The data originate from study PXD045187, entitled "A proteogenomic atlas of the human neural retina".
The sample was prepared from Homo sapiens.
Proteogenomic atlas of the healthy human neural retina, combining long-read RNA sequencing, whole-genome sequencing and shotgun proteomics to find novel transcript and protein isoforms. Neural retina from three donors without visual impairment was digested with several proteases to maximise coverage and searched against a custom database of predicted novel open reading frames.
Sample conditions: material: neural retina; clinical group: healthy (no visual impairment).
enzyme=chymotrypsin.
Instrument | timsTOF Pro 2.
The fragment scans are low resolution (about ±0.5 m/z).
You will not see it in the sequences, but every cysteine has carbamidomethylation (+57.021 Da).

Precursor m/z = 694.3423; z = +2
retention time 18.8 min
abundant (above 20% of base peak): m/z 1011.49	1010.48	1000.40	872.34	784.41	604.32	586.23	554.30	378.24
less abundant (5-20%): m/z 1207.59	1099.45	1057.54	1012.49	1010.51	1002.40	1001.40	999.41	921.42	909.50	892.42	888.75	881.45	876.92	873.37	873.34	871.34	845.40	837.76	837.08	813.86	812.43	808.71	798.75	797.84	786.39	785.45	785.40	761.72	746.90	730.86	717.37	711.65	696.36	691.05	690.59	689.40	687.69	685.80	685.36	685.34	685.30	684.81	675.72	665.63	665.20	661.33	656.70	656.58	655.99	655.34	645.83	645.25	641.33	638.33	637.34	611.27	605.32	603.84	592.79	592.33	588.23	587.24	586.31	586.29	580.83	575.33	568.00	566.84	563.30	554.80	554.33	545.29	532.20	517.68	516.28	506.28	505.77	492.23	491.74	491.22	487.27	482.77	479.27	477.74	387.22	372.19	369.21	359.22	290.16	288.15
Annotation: y3 +PVY (378.24) | y5 +PE (604.32) | b6 (554.30) | b7 +T (655.34) | b8 +E (784.41) | b9 +P (881.45) | b10 +E (1010.48) | y5-H2O (586.31) | b5-H2O (479.27) | b7-H2O (637.34) | p-H2O^2 (685.36) | y5 M+1 (605.32) | b8 M+1 (785.40)
Top candidate: RGPVSGTEPEPVY [0.99]
Mods: none
Chemical formula: C61H94N16O21
Precursor error: -5.7 ppm
Matched intensity: 31%
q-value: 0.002
Protein match: Src substrate cortactin (CTTN, Q14247)
Taxon: Homo sapiens
Precursor neutral mass: 1386.670 Da
Order not fixed by the main ion series: R1-G6, P11-Y13